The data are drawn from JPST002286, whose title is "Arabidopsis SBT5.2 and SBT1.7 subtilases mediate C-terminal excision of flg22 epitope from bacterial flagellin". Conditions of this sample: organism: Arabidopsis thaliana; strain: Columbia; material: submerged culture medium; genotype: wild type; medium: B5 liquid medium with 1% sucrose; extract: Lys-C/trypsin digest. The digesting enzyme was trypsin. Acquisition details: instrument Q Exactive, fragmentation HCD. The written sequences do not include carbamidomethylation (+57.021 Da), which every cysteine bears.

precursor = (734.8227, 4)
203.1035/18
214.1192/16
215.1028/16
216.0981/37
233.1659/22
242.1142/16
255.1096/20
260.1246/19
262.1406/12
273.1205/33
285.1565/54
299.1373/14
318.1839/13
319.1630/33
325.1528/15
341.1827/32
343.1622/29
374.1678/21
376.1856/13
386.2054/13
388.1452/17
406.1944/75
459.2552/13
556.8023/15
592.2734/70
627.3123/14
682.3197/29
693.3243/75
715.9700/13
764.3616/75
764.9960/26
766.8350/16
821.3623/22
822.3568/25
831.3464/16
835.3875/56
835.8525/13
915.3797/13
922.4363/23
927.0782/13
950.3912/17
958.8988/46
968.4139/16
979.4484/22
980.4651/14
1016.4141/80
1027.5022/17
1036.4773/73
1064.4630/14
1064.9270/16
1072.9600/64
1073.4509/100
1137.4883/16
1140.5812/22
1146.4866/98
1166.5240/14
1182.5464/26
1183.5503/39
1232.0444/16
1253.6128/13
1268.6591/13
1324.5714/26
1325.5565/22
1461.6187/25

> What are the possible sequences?
SATTNGLFLDSCHAHCQGGSAATWSGDK, 99%

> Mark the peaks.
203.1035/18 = int(TT)
214.1192/16 = ?
215.1028/16 = ?
216.0981/37 = int(TN)
233.1659/22 = ?
242.1142/16 = b3-H2O
255.1096/20 = int(TNG-H2O)
260.1246/19 = b3
262.1406/12 = y2
273.1205/33 = int(TNG)
285.1565/54 = int(NGL)
299.1373/14 = ?
318.1839/13 = int(GLF)
319.1630/33 = y3
325.1528/15 = ?
341.1827/32 = ?
343.1622/29 = b4-H2O
374.1678/21 = y7-NH3 2+
376.1856/13 = int(FLD)
386.2054/13 = int(TNGL)
388.1452/17 = ?
406.1944/75 = y4
459.2552/13 = ?
556.8023/15 = ?
592.2734/70 = y5
627.3123/14 = b7-H2O
682.3197/29 = ?
693.3243/75 = y6
715.9700/13 = ?
764.3616/75 = y7
764.9960/26 = ?
766.8350/16 = y15 2+
821.3623/22 = y23 3+
822.3568/25 = ?
831.3464/16 = ?
835.3875/56 = y8
835.8525/13 = ?
915.3797/13 = y17 2+
922.4363/23 = y9
927.0782/13 = ?
950.3912/17 = y18-NH3 2+
958.8988/46 = y18 2+
968.4139/16 = ?
979.4484/22 = y10
980.4651/14 = ?
1016.4141/80 = y19 2+
1027.5022/17 = ?
1036.4773/73 = y11
1064.4630/14 = ?
1064.9270/16 = ?
1072.9600/64 = y20 2+
1073.4509/100 = ?
1137.4883/16 = y21-H2O 2+
1140.5812/22 = ?
1146.4866/98 = y21 2+
1166.5240/14 = ?
1182.5464/26 = ?
1183.5503/39 = ?
1232.0444/16 = ?
1253.6128/13 = ?
1268.6591/13 = ?
1324.5714/26 = y13
1325.5565/22 = ?
1461.6187/25 = y14

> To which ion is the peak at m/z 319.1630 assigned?
m/z 319.1630, ion y3, the last 3 residues (GDK), charge 1+.